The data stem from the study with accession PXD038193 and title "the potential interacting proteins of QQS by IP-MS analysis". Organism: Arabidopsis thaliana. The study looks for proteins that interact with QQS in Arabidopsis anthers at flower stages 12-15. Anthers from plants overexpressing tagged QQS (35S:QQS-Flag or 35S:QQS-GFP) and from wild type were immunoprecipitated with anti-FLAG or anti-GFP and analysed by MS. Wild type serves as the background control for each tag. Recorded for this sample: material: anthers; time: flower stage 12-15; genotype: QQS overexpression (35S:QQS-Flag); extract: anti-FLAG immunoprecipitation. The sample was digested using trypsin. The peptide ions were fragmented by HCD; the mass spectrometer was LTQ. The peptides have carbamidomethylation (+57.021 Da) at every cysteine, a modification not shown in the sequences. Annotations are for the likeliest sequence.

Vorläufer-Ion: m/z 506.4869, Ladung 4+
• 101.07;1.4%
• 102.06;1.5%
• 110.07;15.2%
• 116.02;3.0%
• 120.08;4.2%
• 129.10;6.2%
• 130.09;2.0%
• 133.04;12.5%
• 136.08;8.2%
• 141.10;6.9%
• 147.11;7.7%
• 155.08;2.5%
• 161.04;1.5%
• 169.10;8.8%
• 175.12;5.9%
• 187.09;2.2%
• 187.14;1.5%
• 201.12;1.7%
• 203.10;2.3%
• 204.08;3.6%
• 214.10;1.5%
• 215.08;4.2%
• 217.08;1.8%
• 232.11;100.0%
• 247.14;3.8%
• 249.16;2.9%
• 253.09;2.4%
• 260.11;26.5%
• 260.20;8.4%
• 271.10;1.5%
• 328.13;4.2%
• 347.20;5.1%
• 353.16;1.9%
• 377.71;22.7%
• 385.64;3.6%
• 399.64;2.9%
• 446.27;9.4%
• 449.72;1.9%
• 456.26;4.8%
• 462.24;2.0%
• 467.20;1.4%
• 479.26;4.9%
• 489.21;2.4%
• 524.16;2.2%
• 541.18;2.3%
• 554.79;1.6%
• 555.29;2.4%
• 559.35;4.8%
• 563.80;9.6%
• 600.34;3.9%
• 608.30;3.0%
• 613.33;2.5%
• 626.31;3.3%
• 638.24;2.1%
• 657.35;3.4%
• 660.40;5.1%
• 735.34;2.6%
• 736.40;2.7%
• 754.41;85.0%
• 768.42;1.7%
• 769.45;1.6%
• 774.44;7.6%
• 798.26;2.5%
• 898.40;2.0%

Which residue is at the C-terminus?
Residue: arginine (R).

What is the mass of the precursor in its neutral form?
Evaluating 4 × (m/z − 1.00728) gives 2021.918 Da.

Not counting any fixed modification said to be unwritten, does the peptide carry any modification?
Nope.

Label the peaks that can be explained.
110.07 = immonium H, 133.04 = a1, 175.12 = y1, 204.08 = a2, 271.10 = b5(2+), 347.20 = y3, 353.16 = HNT internal, 399.64 = b7(2+), 446.27 = y4, 456.26 = y8(2+), 541.18 = b5, 554.79 = y11-H2O(2+), 555.29 = y11-NH3(2+), 559.35 = y5, 563.80 = y11(2+), 613.33 = y12(2+), 638.24 = b6, 660.40 = y6, 774.44 = y7, 798.26 = b7

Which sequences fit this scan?
1) CADHGPCVSGAHNTIVTAR: 0.99

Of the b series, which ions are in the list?
b5, b6 and b7.

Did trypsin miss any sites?
No missed cleavages.

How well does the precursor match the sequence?
The error is +1.2 ppm relative to the theoretical m/z of 506.4863.